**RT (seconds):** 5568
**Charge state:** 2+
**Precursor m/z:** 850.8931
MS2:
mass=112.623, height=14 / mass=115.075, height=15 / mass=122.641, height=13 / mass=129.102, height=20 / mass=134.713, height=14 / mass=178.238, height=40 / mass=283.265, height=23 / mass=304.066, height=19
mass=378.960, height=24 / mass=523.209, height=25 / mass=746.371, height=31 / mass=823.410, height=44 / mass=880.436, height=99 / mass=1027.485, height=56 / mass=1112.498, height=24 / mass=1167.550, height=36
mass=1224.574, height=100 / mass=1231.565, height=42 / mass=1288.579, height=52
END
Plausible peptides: {"AGGGGLGGM[Oxidation]FGGFGQSTAR": "90%"}
Mass error: -1.2 ppm; Share of listed intensity explained: 42%; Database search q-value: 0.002; From protein: AFG3-like protein spg-7 (spg-7, Q9N3T5); Species: Caenorhabditis elegans
Identified fragments:
y8 823.410
y9 880.436
y10 1027.485
y12 1231.565
y13 1288.579

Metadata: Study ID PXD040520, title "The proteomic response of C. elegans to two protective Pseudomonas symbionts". This one is from Caenorhabditis elegans. Sample details: material: whole body; genotype: wild type; treatment: Escherichia coli OP50 (control); time: 12 h post L4 (young adult); medium: peptone-free medium plates. Proteolysis: trypsin. MS instrument: Orbitrap Fusion Lumos | fragmentation: HCD.